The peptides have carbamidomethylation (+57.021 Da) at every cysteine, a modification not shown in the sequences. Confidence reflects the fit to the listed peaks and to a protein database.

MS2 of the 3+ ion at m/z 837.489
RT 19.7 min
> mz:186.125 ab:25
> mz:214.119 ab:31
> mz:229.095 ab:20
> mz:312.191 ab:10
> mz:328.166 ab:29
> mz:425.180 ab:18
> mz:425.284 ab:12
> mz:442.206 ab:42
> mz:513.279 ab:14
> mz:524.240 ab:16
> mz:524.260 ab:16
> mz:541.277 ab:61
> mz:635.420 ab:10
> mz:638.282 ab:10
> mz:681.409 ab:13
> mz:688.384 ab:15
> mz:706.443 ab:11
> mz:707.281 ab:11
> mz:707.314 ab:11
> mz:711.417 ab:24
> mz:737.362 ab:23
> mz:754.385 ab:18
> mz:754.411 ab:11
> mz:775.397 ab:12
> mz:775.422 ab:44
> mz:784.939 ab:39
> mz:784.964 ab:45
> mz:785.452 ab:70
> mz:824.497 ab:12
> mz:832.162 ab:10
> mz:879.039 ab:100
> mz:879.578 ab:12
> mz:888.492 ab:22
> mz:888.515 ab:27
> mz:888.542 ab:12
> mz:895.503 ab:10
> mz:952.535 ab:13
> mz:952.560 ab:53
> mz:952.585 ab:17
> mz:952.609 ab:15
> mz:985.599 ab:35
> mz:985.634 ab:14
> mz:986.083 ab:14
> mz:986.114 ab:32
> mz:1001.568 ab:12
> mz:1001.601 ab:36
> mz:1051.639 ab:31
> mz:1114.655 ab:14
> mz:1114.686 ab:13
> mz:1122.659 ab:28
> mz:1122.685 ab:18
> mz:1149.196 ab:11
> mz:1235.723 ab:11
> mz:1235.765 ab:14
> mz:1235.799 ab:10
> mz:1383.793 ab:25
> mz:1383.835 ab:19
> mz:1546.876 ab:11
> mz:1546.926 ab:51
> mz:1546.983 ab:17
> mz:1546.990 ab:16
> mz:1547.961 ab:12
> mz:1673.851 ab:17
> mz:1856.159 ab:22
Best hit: NVNNVNVPLPTLLAVGAIHQSLVK
Match probability: 0.99
Calculated mass: 2509.4380 Da
Matched intensity: 48%
Bond coverage: 13 of 23
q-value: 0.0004
Order not shown by the fragments: N1-V2, P8-L9, P10-L12, G16-A17, H19-K24
Annotated peaks: [(186.125, "a2"), (214.119, "b2"), (229.095, "int NN"), (312.191, "int LPT"), (328.166, "b3"), (425.180, "b4-NH3"), (442.206, "b4"), (513.279, "a5"), (524.240, "b5-NH3"), (541.277, "b5"), (638.282, "b6-NH3"), (711.417, "y6"), (737.362, "b7-NH3"), (754.385, "b7"), (824.497, "y7"), (879.039, "y17 2+"), (952.560, "y9"), (985.599, "y19 2+"), (1051.639, "y10"), (1122.659, "y11"), (1235.765, "y12"), (1546.926, "y15"), (1856.159, "y18")]

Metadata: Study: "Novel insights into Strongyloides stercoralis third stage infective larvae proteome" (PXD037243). The biological material was derived from Strongyloides stercoralis. Sample conditions: material: infective third-stage larvae (iL3); time: 3 days agar plate culture; extract: RapiGest SF in TEAB lysate, tryptic digest. The digest was prepared with trypsin. Measurements were performed with TripleTOF 5600 as the instrument.